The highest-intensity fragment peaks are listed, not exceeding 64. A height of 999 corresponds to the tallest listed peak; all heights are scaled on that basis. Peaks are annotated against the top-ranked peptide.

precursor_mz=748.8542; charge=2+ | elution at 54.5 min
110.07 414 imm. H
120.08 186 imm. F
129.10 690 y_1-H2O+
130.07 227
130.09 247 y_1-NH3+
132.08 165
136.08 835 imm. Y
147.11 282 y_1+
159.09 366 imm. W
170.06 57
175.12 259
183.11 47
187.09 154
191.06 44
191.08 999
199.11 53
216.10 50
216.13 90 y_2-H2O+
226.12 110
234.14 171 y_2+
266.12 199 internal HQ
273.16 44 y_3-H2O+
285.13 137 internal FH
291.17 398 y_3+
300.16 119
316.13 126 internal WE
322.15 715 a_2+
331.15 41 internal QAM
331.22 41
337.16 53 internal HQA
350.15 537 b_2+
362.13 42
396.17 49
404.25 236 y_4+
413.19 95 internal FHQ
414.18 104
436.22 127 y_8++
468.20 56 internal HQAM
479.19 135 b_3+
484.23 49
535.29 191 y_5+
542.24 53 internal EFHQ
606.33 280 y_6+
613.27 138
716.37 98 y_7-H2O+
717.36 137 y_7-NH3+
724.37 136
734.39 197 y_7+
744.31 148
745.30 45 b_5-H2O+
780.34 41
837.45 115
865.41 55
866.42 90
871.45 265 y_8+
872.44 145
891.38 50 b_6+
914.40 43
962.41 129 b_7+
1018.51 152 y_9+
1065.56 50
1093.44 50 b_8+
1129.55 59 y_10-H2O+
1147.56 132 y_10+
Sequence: YWEFHQAMLGSK
Estimated probability: 0.99
Competing matches: none
Molecular formula: C70H97N17O18S
Matched intensity: 69%
Protein match: DSBA oxidoreductase (HYPDE_27683, N0B9K6)
Protein positions: 191-202
Residues the ladder does not order: Y1-W2

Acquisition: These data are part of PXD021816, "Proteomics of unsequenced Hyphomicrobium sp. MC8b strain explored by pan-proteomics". Organism of origin: Hyphomicrobium sp. MC8b. The sample: strain: MC8b; material: cells; medium: mineral minimal medium; time: exponential phase; genome: PRJEB40967. Digestion was done with trypsin. Note that the instrument was Q Exactive HF.